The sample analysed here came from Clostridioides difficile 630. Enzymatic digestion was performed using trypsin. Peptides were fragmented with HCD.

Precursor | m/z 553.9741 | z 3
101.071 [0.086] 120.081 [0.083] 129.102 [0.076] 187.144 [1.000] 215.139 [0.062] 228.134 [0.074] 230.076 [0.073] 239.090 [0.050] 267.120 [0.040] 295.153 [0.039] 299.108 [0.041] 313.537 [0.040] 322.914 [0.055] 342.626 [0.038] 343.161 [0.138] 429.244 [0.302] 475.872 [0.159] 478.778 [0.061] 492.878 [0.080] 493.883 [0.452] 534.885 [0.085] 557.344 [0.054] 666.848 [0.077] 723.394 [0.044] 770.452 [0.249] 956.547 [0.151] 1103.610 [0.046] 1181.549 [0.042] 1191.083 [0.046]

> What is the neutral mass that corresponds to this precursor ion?
1658.900 Da, where the mass equals 3 times (m/z − 1.00728).

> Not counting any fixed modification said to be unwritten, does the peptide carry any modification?
No.

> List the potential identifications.
TIINDFSVNVKPGQK
Certainty: confident, 99%

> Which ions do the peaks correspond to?
- 101.071: Imm-Q
- 120.081: Imm-F
- 129.102: y1-18
- 187.144: a2
- 215.139: b2
- 228.134: internal IN
- 230.076: internal ND
- 343.161: internal IND
- 429.244: y4
- 478.778: y9^2+
- 557.344: y5
- 666.848: y12^2+
- 723.394: y13^2+
- 770.452: y7
- 956.547: y9
- 1103.610: y10

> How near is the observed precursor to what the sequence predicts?
Calculated m/z 553.9737 implies an error of +0.8 ppm.